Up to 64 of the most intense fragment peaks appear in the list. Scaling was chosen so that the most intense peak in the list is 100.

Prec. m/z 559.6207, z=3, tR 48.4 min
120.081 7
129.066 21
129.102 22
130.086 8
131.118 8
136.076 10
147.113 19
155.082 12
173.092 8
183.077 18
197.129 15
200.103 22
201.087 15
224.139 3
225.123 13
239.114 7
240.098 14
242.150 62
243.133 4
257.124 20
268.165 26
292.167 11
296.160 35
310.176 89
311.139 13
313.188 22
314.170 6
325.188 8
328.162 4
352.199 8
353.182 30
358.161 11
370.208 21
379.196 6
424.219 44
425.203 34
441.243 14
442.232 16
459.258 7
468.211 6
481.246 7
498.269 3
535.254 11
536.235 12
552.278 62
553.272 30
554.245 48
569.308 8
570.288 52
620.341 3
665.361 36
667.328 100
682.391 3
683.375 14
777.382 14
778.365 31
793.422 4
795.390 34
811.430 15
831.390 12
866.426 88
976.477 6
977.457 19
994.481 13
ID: Q(deam)ALQQLQAQLEDYK [good]; QALQ(deam)QLQAQLEDYK [speculative]; QALQQ(deam)LQAQLEDYK [speculative]
Positional isomers that this scan does not fully resolve.
Precursor mass error: -0.9 ppm | Bond coverage: 12 of 13 | From protein: Cingulin (CGN, Q9P2M7) | Position in protein: 867-880 | Taxon: Homo sapiens | Precursor neutral mass: 1675.840 Da | Order not shown by the fragments: Q1-A2
Peaks accounted for, assuming the first: y1-H2O (129.102) | y1-NH3 (130.086) | imm. Y (136.076) | y1 (147.113) | a2 (173.092) | b2-H2O (183.077) | int QA (200.103) | b2 (201.087) | int LE-H2O (225.123) | int LQ (242.150) | int LE (243.133) | int QQ (257.124) | y2-H2O (292.167) | b3-H2O (296.160) | y2 (310.176) | int ALQ (313.188) | b3 (314.170) | int QAQ (328.162) | int LED (358.161) | int LQQ (370.208) | b4-H2O (424.219) | y3 (425.203) | int ALQQ (441.243) | b4 (442.232) | int QQLQ (498.269) | y4-H2O (536.235) | b5-H2O (552.278) | y4 (554.245) | b5 (570.288) | b6-H2O (665.361) | y5 (667.328) | b6 (683.375) | y6-H2O (777.382) | y6-NH3 (778.365) | b7-H2O (793.422) | y6 (795.390) | b7 (811.430) | y7 (866.426) | y8-H2O (976.477) | y8-NH3 (977.457) | y8 (994.481)

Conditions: The sample was sourced from Homo sapiens. The digesting enzyme was trypsin. The technique used to fragment the peptides was HCD.